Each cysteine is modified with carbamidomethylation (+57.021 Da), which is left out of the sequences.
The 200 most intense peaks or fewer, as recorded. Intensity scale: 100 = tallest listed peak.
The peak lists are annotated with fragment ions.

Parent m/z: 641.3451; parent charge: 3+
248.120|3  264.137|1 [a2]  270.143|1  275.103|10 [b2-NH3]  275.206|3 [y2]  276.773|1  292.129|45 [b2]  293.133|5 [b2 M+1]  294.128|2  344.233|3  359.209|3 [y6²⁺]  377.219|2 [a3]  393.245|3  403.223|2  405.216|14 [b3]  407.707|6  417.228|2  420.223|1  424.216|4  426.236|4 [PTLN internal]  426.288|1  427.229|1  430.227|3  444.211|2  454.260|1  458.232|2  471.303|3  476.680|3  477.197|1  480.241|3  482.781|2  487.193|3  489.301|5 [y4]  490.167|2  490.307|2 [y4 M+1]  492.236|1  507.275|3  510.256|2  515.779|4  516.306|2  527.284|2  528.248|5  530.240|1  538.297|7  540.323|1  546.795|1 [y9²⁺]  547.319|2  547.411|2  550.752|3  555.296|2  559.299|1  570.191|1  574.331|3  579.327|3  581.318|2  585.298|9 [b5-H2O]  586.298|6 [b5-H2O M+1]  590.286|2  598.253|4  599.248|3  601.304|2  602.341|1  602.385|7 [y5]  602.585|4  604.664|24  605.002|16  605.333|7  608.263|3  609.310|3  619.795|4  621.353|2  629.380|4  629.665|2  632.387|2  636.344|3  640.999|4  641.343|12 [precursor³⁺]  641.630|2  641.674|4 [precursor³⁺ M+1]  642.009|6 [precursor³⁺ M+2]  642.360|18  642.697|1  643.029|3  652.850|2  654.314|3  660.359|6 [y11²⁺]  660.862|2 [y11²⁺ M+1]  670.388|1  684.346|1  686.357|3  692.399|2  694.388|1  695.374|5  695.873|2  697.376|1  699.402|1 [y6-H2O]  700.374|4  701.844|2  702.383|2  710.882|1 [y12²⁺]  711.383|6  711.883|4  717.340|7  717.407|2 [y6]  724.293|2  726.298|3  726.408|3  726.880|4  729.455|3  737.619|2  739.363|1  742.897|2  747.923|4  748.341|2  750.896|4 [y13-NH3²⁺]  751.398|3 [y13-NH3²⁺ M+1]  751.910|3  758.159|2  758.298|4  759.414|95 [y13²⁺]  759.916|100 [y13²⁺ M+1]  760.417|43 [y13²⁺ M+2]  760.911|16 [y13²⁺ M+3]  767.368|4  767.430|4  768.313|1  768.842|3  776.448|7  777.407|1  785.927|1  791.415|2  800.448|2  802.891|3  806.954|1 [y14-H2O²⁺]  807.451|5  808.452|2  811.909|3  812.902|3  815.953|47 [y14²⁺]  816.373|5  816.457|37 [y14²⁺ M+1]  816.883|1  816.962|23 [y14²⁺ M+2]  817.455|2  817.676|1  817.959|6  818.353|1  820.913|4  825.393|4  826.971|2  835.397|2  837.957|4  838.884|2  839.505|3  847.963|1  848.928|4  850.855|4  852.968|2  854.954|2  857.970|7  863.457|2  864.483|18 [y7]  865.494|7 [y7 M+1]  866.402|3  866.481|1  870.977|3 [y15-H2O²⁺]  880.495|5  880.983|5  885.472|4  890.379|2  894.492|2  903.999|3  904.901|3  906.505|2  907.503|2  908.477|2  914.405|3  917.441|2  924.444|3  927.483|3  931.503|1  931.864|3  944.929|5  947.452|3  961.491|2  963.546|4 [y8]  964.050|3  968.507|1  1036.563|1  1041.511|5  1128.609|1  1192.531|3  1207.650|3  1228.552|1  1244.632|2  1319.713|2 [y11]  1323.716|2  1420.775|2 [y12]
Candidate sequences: {"YQIPTLNEVFDLVDKK": 0.99}
Modifications: none
Molecular formula: C89H140N20O27
Precursor error: -3.2 ppm
Backbone bonds with an ion: 11 of 15
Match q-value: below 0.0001
Source protein: Glycerophosphoryl diester phosphodiesterase (NU08_0999, A0A444W370)
Protein positions: 79-94
Observed mass: 1921.013 Da
Order not shown by the fragments: Y1-Q2, L6-N7, V13-D14

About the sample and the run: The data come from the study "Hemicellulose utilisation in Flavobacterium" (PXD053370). The sample material stems from Flavobacterium sp. F52. Conditions of this sample: strain: DSM2064 (UW101); material: whole cells; medium: minimal A medium with xyloglucan. Proteolytic enzyme: trypsin. The instrument in this experiment was Orbitrap Fusion.